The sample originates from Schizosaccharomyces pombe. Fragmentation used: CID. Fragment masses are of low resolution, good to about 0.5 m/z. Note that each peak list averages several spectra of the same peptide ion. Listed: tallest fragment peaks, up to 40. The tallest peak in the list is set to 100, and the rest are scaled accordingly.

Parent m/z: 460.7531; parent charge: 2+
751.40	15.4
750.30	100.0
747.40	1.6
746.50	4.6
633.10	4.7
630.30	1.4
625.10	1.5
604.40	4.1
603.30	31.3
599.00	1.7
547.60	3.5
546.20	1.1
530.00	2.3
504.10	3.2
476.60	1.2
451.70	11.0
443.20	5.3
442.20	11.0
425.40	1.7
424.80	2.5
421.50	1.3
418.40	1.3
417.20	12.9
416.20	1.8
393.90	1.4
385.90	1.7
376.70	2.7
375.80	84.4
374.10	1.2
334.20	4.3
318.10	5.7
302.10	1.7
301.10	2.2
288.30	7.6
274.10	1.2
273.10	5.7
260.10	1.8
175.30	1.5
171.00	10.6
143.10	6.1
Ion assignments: 288.30 y2 +IR; 417.20 y3 +E; 603.30 y4 +W; 750.30 y5 +F; 375.80 y5^2; 171.00 b2 +AV; 318.10 b3 +F; 504.10 b4 +W; 633.10 b5 +E; 746.50 b6 +I; 301.10 b3-NH3; 143.10 a2; 451.70 precursor-H2O^2; 418.40 y3+i; 604.40 y4+i; 747.40 b6+i; 751.40 y5+i
Candidates:
#1 AVFWEIR | confident, 99%
Formula: C45H65N11O10 | Explained intensity: 84% | Order not shown by the fragments: A1-V2